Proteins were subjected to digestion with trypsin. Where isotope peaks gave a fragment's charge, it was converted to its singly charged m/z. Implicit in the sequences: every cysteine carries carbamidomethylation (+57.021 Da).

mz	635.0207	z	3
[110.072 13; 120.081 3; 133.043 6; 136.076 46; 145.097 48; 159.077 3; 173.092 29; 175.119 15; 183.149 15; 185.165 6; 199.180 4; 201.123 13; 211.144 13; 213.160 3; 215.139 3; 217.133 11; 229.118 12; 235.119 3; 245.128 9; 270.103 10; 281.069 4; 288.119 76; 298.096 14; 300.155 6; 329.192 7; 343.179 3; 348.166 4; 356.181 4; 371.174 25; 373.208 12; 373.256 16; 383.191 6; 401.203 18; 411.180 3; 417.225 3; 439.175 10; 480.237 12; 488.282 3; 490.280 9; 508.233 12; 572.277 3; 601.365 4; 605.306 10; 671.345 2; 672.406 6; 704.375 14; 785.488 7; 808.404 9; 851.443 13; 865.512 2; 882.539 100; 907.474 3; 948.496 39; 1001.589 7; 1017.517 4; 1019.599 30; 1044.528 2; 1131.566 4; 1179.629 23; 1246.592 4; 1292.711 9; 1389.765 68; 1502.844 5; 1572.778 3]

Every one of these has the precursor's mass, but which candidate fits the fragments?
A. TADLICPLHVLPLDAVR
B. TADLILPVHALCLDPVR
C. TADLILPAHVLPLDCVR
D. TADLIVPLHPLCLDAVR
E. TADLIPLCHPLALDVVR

Best fit: E
Matches among the b and y ions: 8 for A, 7 for B, 7 for C, 6 for D and 15 for E.

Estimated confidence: 99%
Fragment ions:
110.072 → imm H
133.043 → imm C(cam)
145.097 → a2+
173.092 → b2+
175.119 → y1+
183.149 → int. IP-CO
201.123 → int. DL-CO
211.144 → int. IP
229.118 → int. DL
235.119 → int. HP
270.103 → int. CH-CO
288.119 → b3+
298.096 → int. CH
300.155 → int. ADL
371.174 → int. PLC
373.208 → a4+
373.256 → y3+
383.191 → b4-H2O+
401.203 → b4+
411.180 → int. LCH
488.282 → y4+
508.233 → int. PLCH
601.365 → y5+
672.406 → y6+
785.488 → y7+
865.512 → y8-NH3+
882.539 → y8+
1001.589 → y9-H2O+
1019.599 → y9+
1179.629 → y10+
1292.711 → y11+
1389.765 → y12+
1502.844 → y13+